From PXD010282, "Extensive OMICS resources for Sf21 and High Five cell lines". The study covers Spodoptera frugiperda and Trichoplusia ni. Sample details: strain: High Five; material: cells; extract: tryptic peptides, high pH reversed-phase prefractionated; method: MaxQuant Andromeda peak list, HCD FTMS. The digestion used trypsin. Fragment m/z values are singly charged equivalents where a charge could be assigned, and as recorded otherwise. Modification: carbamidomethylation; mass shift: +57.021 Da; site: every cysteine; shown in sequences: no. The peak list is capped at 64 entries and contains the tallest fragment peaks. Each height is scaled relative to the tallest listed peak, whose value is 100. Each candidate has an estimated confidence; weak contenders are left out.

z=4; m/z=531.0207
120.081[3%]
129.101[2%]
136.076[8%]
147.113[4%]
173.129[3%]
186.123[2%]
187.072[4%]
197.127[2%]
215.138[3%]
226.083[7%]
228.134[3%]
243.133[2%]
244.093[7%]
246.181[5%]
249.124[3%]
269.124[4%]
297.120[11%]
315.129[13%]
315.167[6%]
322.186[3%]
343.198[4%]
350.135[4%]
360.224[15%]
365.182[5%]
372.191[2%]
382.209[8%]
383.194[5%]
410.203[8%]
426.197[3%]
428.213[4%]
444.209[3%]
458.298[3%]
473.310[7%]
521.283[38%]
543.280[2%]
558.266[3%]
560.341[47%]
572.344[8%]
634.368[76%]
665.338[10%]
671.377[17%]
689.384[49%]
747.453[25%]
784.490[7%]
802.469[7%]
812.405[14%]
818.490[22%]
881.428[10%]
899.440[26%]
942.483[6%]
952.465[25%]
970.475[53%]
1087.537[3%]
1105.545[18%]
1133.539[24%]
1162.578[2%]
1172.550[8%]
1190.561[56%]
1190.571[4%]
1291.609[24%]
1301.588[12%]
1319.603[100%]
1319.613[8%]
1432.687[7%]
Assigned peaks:
| m/z | ion |
|---|---|
| 147.113 | y1 +K |
| 246.181 | y2 +V |
| 360.224 | y3 +N |
| 473.310 | y4 +I |
| 560.341 | y5 +S |
| 689.384 | y6 +E |
| 802.469 | y7 +I |
| 243.133 | b2 +EL |
| 665.338 | b5 +REH |
| 812.405 | b6 +F |
| 899.440 | b7 +S |
| 970.475 | b8 +A |
| 1133.539 | b9 +Y |
| 1190.561 | b10 +G |
| 1319.603 | b11 +E |
| 1432.687 | b12 +I |
| 881.428 | b15(2+) +ESI |
| 129.101 | y1-H2O |
| 343.198 | y3-NH3 |
| 671.377 | y6-H2O |
| 382.209 | b3-NH3 |
| 952.465 | b8-H2O |
| 558.266 | b9-H2O(2+) |
| 1172.550 | b10-H2O |
| 1301.588 | b11-H2O |
| 215.138 | a2 |
| 942.483 | a8 |
| 1105.545 | a9 |
| 1291.609 | a11 |
| 187.072 | int(GE) |
| 228.134 | int(IN) |
| 315.167 | int(SIN) |
| 350.135 | int(YGE) |
| 444.209 | int(ESIN) |
| 120.081 | imm(F) |
| 136.076 | imm(Y) |
Proposed sequence: ELREHFSAYGEIESINVK (0.99)
Modifications: none
Calculated monoisotopic mass: 2120.0538 Da
Cleavages seen: 14 of 17
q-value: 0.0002
From protein: RNA-binding protein squid isoform X1 (LOC113493348, A0A7E5VFM7)
Organism: Trichoplusia ni
Neutral mass: 2120.054 Da
Stretches of unproven order: E1-L2, R3-H5